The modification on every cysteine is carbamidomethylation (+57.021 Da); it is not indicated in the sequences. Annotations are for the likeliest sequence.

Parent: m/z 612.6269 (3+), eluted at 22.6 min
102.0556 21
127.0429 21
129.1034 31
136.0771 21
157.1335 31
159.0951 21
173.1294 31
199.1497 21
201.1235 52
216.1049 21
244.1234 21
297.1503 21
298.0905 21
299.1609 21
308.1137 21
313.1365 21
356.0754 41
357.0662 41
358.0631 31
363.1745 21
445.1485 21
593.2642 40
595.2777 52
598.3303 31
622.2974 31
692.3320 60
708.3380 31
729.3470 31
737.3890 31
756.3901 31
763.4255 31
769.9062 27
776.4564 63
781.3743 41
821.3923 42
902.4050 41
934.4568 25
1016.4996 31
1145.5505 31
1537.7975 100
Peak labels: {"102.0556": "a1", "297.1503": "b3-H2O", "363.1745": "y3", "593.2642": "y5", "622.2974": "b11++", "692.3320": "y6", "902.4050": "b8", "934.4568": "y8"}
Interpretation: EGKTLEDELEVTEGMR - high
PTMs: none; Calculated mass: 1834.8619 Da; Intensity explained: 20%; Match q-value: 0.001; Measured neutral mass: 1834.859 Da

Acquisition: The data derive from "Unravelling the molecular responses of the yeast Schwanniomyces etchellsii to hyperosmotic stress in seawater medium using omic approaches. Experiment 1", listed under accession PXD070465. Recorded for this sample: organism: Schwanniomyces etchellsii; strain: CECT 11406; material: yeast cells. Protease: trypsin. The mass spectrometer used for acquisition was TripleTOF 6600+.